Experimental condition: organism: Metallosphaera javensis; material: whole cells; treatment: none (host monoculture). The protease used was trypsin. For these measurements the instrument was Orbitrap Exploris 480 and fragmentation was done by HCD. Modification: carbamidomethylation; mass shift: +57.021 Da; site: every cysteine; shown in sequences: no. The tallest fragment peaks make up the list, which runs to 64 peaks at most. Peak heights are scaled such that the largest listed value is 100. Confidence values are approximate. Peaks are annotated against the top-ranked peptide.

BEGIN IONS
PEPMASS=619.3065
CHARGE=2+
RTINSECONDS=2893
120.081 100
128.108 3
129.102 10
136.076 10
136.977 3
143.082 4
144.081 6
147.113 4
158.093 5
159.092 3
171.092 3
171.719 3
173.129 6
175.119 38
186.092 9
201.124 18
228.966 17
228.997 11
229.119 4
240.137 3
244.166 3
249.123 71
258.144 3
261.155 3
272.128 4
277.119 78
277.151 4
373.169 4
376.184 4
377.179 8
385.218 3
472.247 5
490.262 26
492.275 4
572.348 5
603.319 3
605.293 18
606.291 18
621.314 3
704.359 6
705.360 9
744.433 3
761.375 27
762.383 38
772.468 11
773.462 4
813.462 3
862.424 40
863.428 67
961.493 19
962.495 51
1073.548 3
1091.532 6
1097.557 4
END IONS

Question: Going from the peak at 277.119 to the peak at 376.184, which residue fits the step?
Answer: It works out to 99.065, which fits valine (V) (residue mass 99.068).

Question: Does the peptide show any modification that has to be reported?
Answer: No modifications to list.

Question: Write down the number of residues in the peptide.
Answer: Its length is 11 residues.

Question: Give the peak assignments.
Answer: 175.119 (y1) | 377.179 (y3) | 490.262 (y4) | 605.293 (y5) | 704.359 (y6) | 761.375 (y7) | 862.424 (y8) | 961.493 (y9) | 277.119 (b2) | 376.184 (b3) | 158.093 (y1-NH3) | 472.247 (y4-H2O) | 249.123 (a2) | 173.129 (internal VT-CO) | 201.124 (internal VT) | 229.119 (internal EV) | 258.144 (internal VTG) | 373.169 (internal TGVD) | 120.081 (imm(F))

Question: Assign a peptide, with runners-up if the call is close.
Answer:
#1 FEVTGVDISDR - 99%

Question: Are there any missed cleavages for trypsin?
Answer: Missed cleavages: none.

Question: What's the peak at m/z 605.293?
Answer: Ion: y5. m/z: 605.293. Corresponds to the last 5 residues (DISDR), charge 1+.

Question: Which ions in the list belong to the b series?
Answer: b2 and b3.